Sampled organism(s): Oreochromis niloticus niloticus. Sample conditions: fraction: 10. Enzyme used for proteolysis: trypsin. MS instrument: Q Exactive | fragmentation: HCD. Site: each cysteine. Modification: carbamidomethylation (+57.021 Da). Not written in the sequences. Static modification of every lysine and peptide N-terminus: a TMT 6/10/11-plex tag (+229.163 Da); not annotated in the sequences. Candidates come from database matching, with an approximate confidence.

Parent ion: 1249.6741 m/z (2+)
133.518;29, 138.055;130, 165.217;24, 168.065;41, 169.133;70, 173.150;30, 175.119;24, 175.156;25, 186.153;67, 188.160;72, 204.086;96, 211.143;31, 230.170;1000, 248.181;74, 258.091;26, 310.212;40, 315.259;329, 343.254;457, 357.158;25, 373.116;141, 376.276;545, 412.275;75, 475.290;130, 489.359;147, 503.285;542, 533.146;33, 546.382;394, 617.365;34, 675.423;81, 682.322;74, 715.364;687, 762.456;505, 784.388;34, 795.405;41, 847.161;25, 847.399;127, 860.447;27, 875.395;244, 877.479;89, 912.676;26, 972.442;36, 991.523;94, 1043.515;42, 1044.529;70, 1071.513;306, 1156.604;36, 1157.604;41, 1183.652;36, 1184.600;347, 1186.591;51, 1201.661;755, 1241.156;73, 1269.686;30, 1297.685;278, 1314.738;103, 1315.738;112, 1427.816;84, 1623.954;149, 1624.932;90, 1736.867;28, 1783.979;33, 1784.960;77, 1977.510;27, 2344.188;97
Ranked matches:
#1 ICPDCPVLLPLNDSEGLK (prob. 99%)
Elemental formula: C104[13C]8H186N24[15N]2O33S2
Calculated mass: 2497.3326 Da
Precursor error: +0.4 ppm
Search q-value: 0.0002
Species: Oreochromis niloticus
Observed mass: 2497.334 Da
Fragment annotation:
internal LP: 211.143
tag ion: 230.170
internal CP: 258.091
internal PVL: 310.212
a1: 315.259
b1: 343.254
internal CPV: 357.158
internal CPD: 373.116
y1: 376.276
a2: 475.290
y2: 489.359
b2: 503.285
internal CPDC: 533.146
y3: 546.382
y4: 675.423
internal PDCPVL: 682.322
b4: 715.364
y5: 762.456
a5: 847.399
b5: 875.395
y6: 877.479
b6: 972.442
y7: 991.523
a7: 1043.515
b7: 1071.513
a8: 1156.604
a8 isotope: 1157.604
y9-H2O: 1183.652
b8: 1184.600
y9: 1201.661
precursor-NH3++: 1241.156
a9: 1269.686
b9: 1297.685
y10: 1314.738
y10 isotope: 1315.738
y13: 1623.954
y14: 1783.979